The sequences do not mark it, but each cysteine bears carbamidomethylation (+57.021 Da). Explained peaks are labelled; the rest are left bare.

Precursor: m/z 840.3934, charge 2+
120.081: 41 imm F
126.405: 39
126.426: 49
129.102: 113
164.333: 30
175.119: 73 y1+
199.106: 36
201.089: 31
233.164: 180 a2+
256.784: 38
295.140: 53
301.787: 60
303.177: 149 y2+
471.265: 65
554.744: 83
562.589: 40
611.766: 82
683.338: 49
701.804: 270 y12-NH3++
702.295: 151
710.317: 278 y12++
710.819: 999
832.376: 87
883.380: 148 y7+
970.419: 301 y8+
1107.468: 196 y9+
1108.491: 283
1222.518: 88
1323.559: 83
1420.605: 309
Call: FLPTNHSSNYSEQR
How sure: fairly confident, 90%
Modifications: none; Elemental formula: C72H106N22O25; Theoretical neutral mass: 1678.7699 Da; Error: +1.4 ppm; Matched intensity: 37%; Protein: Nudix hydrolase domain-containing protein (SMACR_04911, A0A8S8ZLJ3); Protein's organism: Sordaria macrospora; Measured neutral mass: 1678.772 Da

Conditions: Sample organism: Sordaria macrospora. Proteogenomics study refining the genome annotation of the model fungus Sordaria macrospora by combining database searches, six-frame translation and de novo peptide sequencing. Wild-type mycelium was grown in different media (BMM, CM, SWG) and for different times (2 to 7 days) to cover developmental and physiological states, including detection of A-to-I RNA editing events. Sample details: strain: R19027 (wild type); genotype: wild type; genome: PRJNA391581; material: mycelium; time: 7 days; medium: BMM liquid medium; method: trypsin digestion, pH 8. The proteins underwent trypsin digestion.